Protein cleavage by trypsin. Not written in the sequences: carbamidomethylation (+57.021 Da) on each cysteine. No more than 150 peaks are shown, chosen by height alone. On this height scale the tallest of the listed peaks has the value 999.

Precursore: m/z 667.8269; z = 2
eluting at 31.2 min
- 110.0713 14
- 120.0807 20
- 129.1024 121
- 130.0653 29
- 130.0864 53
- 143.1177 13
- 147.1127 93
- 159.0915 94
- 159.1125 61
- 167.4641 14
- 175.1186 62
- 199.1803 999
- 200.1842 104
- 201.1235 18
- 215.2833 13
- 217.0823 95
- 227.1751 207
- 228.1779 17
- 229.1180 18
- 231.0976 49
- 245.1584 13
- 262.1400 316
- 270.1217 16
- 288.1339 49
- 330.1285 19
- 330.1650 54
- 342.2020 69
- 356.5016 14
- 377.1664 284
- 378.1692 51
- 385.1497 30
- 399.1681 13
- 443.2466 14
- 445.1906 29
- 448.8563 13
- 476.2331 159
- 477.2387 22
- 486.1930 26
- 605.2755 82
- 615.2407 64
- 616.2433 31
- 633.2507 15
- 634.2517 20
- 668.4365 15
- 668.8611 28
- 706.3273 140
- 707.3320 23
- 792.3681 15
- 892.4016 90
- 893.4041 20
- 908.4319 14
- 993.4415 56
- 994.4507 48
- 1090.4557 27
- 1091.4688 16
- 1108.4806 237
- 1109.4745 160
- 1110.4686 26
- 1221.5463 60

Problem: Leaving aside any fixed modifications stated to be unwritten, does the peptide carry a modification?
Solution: Modified: yes (deamidation on N9).

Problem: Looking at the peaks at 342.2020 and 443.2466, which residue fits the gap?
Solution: The difference is 101.0446, which corresponds to threonine (T), residue mass 101.0477.

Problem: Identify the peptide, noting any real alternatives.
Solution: IIDTWTEVN(deam)DK - near certain

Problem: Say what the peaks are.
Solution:
mz,ion
129.10,y1-18
130.09,y1-17
147.11,y1
159.09,imm. W
199.18,a2
200.18,a2+i
201.12,internal ID-28
217.08,internal DT
227.18,b2
228.18,b2+i
229.12,internal ID
231.10,internal TE
262.14,y2
270.12,internal TW-18
288.13,internal TW
330.13,internal VN(deam)D
330.17,internal IDT
342.20,b3
377.17,y3
378.17,y3+i
443.25,b4
445.19,internal TEVN(deam)
476.23,y4
477.24,y4+i
605.28,y5
706.33,y6
707.33,y6+i
892.40,y7
893.40,y7+i
993.44,y8
994.45,y8+i
1090.46,y9-18
1091.47,y9-18+i
1108.48,y9
1109.47,y9+i
1110.47,y9+2i
1221.55,y10

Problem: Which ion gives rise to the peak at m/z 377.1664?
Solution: The peak at m/z 377.1664 is assigned to y3, which represents the last 3 residues (NDK), charge 1+.

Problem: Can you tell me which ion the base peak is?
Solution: Assignment for m/z 199.1803: a2, i.e. the first 2 residues (II), charge 1+, minus CO.